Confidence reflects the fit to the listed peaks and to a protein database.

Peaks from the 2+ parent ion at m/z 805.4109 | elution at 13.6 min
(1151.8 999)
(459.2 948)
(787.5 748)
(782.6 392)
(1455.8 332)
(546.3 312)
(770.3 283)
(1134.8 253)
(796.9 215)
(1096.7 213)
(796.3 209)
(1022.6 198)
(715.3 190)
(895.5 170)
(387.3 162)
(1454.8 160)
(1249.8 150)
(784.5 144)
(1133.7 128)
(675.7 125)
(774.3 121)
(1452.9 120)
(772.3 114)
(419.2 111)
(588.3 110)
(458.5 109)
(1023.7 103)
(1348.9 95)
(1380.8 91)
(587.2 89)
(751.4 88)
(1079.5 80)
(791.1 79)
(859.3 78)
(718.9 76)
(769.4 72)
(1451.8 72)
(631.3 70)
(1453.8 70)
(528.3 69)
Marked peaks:
y5 588.3
y6 +Y 751.4
y8 +SG 895.5
y10 +QQ 1151.8
b3 +(tmt)-GGD 459.2
b4 +Q 587.2
b5 +Q 715.3
b7 +SG 859.3
b8 +Y 1022.6
b9 +G 1079.5
b10 +K(ac) 1249.8
b11 +V 1348.9
y10-18 1133.7
b6-18 784.5
precursor-18(2+) 796.3
Assignment: (tmt)-GGDQQSGYGK(ac)VSR
P(correct): 99%
Precursor error: +0.8 ppm | Matched intensity: 45% | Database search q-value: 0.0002 | From protein: Isoform 3 of Heterogeneous nuclear ribonucleoprotein D0 (HNRNPD, Q14103-3) | Location: 283-295 | Taxon: Homo sapiens | Neutral mass: 1608.807 Da | Residues the ladder does not order: G1-D3, S6-G7, S12-R13

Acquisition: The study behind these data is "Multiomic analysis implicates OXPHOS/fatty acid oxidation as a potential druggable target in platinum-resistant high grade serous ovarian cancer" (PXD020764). The sample comes from Homo sapiens. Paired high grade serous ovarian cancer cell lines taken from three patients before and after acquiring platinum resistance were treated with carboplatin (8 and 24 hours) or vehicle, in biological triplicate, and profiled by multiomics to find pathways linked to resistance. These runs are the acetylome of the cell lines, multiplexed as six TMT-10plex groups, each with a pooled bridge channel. The digesting enzyme was trypsin. The mass spectrometer used was Orbitrap Fusion, with CID as the fragmentation method. Fragments were measured at unit resolution, so match them within 0.5 m/z.